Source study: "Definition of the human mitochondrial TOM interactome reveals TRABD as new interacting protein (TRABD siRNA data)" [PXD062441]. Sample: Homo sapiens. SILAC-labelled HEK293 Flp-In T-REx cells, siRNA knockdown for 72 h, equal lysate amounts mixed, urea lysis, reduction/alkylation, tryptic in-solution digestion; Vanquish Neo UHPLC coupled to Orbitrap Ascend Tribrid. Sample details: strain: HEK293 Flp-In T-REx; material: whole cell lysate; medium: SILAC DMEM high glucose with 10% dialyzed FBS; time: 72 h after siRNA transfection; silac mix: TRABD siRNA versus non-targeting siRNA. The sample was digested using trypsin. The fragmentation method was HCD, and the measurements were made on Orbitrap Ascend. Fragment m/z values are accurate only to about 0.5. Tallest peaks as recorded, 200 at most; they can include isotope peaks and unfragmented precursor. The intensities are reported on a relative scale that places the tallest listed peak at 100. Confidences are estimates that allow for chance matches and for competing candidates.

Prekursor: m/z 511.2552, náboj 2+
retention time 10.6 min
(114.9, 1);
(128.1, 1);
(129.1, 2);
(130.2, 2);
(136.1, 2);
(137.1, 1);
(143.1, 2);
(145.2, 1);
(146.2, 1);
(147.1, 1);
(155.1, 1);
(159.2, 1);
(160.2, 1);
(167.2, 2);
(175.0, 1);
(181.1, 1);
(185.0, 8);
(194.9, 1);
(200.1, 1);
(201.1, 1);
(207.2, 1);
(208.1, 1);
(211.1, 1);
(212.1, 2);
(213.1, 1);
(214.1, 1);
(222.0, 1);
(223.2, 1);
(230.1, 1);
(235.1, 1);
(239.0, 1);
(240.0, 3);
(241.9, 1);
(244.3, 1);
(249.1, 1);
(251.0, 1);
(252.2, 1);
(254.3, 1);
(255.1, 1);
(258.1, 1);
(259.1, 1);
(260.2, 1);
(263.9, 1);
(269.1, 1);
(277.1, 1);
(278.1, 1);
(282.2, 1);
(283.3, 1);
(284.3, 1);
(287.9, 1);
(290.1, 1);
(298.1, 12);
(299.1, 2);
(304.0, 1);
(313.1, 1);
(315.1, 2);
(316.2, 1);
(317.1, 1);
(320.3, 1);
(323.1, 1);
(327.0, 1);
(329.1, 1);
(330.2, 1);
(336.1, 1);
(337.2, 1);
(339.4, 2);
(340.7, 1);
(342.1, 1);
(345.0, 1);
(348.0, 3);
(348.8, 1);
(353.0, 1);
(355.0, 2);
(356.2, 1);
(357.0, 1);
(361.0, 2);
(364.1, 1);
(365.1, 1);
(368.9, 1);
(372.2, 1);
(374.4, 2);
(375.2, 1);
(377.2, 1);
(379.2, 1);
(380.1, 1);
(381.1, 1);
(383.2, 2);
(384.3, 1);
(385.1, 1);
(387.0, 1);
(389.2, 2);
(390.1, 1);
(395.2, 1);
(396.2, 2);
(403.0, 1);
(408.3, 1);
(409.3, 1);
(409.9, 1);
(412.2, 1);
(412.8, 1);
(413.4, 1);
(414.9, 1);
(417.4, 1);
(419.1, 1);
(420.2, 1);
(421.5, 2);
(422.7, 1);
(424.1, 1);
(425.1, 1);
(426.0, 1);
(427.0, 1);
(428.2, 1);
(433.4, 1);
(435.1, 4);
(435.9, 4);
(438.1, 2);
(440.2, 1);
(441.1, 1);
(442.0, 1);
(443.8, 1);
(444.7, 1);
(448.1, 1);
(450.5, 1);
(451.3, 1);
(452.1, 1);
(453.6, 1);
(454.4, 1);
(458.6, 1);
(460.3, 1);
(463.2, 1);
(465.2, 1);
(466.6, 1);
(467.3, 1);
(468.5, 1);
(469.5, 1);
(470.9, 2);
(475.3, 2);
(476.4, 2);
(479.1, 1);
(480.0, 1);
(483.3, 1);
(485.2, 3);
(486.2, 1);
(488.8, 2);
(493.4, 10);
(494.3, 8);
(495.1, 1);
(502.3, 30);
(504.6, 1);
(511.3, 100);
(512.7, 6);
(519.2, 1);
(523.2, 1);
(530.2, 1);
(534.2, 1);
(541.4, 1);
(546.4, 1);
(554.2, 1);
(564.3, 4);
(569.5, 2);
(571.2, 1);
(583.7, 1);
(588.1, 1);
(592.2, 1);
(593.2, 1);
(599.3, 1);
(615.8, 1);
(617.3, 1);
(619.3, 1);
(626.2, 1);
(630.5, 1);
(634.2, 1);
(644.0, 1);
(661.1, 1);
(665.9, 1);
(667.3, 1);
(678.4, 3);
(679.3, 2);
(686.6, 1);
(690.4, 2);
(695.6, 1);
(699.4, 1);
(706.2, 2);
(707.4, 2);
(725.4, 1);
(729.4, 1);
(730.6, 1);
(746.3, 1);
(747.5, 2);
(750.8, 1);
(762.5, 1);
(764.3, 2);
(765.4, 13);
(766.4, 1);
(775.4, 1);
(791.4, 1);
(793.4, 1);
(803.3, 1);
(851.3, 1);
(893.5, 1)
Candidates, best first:
1. QQSNEHLR(+10.01) | 99%
Mods: a heavy SILAC label on R8 | Molecular formula: C34[13C]6H66N12[15N]4O15 | Theoretical neutral mass: 1020.4976 Da | Error: -1.7 ppm | Intensity explained: 21% | Bonds covered: 6 of 7 | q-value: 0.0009 | Protein: Alpha-actinin-4 (ACTN4, O43707)
Assigned peaks:
ion	m/z
y(1)	185.0
b(2)-NH3	240.0
y(2)	298.1
y(6)++	383.2
y(3)	435.1
precursor-H2O++	502.3
y(4)	564.3
y(5)	678.4
y(5) isotope	679.3
y(6)	765.4
y(6) isotope	766.4